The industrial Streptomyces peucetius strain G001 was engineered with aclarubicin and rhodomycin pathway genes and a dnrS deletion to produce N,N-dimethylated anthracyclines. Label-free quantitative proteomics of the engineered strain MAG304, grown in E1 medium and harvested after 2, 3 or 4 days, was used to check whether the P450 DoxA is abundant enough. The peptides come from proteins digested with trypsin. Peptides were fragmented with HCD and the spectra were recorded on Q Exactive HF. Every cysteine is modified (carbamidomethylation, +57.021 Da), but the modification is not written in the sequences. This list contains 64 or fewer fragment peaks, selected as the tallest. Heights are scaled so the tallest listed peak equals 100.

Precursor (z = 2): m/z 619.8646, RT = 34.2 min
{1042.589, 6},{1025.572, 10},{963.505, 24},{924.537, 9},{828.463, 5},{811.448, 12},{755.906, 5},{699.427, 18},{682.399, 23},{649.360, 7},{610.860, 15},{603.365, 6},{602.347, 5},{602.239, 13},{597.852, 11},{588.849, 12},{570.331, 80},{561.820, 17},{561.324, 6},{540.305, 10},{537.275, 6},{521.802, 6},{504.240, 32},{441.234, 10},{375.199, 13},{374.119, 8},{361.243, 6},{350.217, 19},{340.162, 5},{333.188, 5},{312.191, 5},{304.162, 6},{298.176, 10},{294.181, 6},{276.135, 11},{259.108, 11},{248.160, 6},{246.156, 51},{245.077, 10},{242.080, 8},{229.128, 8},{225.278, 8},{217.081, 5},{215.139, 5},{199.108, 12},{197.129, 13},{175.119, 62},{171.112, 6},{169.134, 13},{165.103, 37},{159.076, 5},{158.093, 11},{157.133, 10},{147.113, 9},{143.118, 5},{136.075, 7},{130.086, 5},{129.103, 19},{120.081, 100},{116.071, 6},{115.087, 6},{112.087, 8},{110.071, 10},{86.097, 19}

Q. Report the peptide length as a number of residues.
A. A total of 11 residues.

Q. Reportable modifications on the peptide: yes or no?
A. None to report.

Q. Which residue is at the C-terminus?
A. Arginine, i.e. R.

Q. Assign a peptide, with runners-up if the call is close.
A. VPTLEPLRGTR 0.99

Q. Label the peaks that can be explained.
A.
- 175.119: y1
- 333.188: y3
- 699.427: y6
- 350.217: y6^2+
- 828.463: y7
- 1042.589: y9
- 521.802: y9^2+
- 570.331: y10^2+
- 197.129: b2
- 298.176: b3
- 540.305: b5
- 158.093: y1-NH3
- 682.399: y6-NH3
- 811.448: y7-NH3
- 924.537: y8-NH3
- 1025.572: y9-NH3
- 561.324: y10-H2O^2+
- 561.820: y10-NH3^2+
- 169.134: a2
- 610.860: parent-H2O^2+
- 159.076: internal-GT
- 171.112: internal-PT-CO
- 199.108: internal-PT
- 215.139: internal-TL
- 294.181: internal-PTL-H2O
- 312.191: internal-PTL
- 441.234: internal-PTLE
- 86.097: imm. L/I
- 112.087: imm. R-NH3

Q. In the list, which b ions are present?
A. b2, b3 and b5.